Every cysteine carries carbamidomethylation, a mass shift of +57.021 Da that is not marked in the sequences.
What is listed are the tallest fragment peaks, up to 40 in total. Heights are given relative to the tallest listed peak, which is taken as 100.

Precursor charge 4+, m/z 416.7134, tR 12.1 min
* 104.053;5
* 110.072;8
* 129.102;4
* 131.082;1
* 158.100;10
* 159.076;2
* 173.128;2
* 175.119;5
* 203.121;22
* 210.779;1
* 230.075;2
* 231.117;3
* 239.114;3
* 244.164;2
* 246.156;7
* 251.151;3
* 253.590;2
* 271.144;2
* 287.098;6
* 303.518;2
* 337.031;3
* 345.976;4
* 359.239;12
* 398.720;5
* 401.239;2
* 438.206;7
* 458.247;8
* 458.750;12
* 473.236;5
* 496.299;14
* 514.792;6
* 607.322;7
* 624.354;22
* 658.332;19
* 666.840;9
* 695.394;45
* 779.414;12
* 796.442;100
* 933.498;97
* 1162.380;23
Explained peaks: y1 +R 175.12; y2 +A 246.16; y3 +I 359.24; y4 +H 496.30; y5 +Q 624.35; y6 +A 695.39; y7 +T 796.44; y7(2+) 398.72; y8 +H 933.50; y12(2+) 666.84; b2 +MV 231.12; y7-NH3 779.41; y8-H2O(2+) 458.25; y9-H2O(2+) 514.79; y12-NH3(2+) 658.33; a2 203.12; int(TG-CO) 131.08; int(TG) 159.08; int(DN) 230.08; int(HT) 239.11; int(IH) 251.15; int(GDN) 287.10; int(HTAQ) 438.21; imm M 104.05; imm H 110.07
Rank 1: MVTGDNIHTAQHIAR [confident, 99%]
Formula: C69H114N24O22S
Mass error: -0.9 ppm
Observed mass: 1662.824 Da
Stretches of unproven order: M1-V2, G4-I7

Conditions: In terms of species, the sample is from Chlamydomonas reinhardtii. Cells disrupted with glass beads; membrane-enriched pellet solubilized in SDS/Laemmli, stacked in NuPAGE gel, in-gel trypsin digestion; nanoLC-MS/MS on a C18 column with 120-min gradient, Q Exactive HF, label-free. Experimental condition: material: cells, membrane-enriched pellet; treatment: control (UV-B blocked); time: 16 h; medium: High Salt Medium. The digesting enzyme was trypsin. Recorded on Q Exactive HF.